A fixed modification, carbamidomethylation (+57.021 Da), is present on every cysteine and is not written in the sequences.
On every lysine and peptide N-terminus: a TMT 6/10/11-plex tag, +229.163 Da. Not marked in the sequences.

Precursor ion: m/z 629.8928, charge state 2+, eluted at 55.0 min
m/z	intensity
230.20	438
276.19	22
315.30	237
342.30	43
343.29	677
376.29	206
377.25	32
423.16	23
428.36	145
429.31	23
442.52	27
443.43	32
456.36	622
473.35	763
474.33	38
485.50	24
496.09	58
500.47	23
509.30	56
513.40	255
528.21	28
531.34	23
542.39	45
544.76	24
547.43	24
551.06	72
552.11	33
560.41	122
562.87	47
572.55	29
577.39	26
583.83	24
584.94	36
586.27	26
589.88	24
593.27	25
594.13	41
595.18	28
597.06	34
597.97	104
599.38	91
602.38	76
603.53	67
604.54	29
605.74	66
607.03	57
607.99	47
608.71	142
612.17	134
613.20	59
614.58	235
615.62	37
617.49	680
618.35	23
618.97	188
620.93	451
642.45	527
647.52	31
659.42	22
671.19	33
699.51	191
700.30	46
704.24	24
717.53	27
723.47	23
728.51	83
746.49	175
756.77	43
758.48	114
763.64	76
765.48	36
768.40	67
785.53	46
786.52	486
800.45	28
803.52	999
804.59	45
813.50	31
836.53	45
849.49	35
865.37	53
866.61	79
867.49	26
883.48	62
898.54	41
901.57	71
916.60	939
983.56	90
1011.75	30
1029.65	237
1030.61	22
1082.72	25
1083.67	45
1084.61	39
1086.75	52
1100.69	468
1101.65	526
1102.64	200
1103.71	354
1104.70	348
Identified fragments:
y1	376.29
y2	473.35
y3	560.41
y4	617.49
y5	746.49
y6	803.52
y7	916.60
b1	343.29
b2	456.36
b3	513.40
b4	642.45
b5	699.51
b6	786.52
b7	883.48
y3-H2O	542.39
y4-H2O	599.38
y5-H2O	728.51
y6-H2O	785.53
y7-H2O	898.54
a1	315.30
a2	428.36
a3	485.50
a6	758.48
precursor-H2O++	620.93
y1 isotope	377.25
y2 isotope	474.33
y4 isotope	618.35
y6 isotope	804.59
Putative peptide: LLGEGSPK, 0.99
Molecular formula: C51[13C]8H101N11[15N]2O16
Share of listed intensity explained: 58%
Bonds covered: 7 of 7
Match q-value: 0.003
Protein: E3 ubiquitin-protein ligase CBL-B (CBLB, Q13191)
Residues: 609-616
Protein's organism: Homo sapiens
Order taken from the database: none

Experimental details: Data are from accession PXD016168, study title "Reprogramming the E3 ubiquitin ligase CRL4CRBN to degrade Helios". This one is from Homo sapiens. Recorded for this sample: run type: fraction series; strain: Jurkat; material: cells; health: T-cell acute lymphoblastic leukemia cell line; time: 4 hours; tmt channels: vehicle (DMSO) x3, ALV1 1 µM, ALV2 1 µM; fraction: 9. Proteolysis: trypsin. Setup: Orbitrap Fusion Lumos, CID. Low-resolution MS/MS; allow 0.5 m/z on fragment masses.